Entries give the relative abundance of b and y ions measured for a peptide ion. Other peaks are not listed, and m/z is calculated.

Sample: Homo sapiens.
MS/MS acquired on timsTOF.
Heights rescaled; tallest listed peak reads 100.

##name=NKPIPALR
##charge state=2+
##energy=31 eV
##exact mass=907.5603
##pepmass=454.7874
peak_mz, rel. int., Ion
340.198, 14, b3
359.240, 21, y3
453.282, 15, b4
456.293, 51, y4
569.377, 21, y5
666.430, 100, y6
794.525, 17, y7

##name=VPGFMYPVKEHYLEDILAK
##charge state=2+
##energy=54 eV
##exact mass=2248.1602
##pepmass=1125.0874
peak_mz, rel. int., Ion
532.259, 77, b5
559.345, 100, y5
695.322, 73, b6
801.472, 50, y7
1285.640, 43, b11

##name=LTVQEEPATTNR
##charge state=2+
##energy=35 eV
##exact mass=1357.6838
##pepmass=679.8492
peak_mz, rel. int., Ion
215.139, 67, b2
289.162, 22, y2
390.210, 47, y3
442.266, 40, b4
491.257, 21, y4
562.294, 6, y5
571.309, 33, b5
659.347, 100, y6
700.351, 38, b6
788.390, 35, y7
917.432, 56, y8
1045.491, 33, y9
1144.559, 19, y10
1245.607, 34, y11

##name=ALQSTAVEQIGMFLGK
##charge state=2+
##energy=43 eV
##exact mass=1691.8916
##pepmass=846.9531
peak_mz, rel. int., Ion
313.187, 55, b3
317.218, 57, y3
464.287, 67, y4
501.267, 100, b5
572.304, 93, b6
595.327, 42, y5
652.349, 63, y6
671.372, 8, b7
765.433, 51, y7
800.415, 45, b8
893.491, 37, y8
928.473, 67, b9
1022.534, 61, y9
1041.557, 40, b10
1098.579, 43, b11
1121.602, 72, y10
1192.639, 72, y11
1229.620, 77, b12
1293.687, 47, y12
1380.719, 40, y13

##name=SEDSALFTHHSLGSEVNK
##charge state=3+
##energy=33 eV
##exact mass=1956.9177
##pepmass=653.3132
peak_mz, rel. int., Ion
332.109, 40, b3
576.299, 76, y5
604.805, 100, y11^2+
678.339, 62, y12^2+
770.399, 39, y14^2+
813.915, 23, y15^2+
871.429, 58, y16^2+
970.495, 41, y9
1107.554, 35, y10
1382.634, 7, b13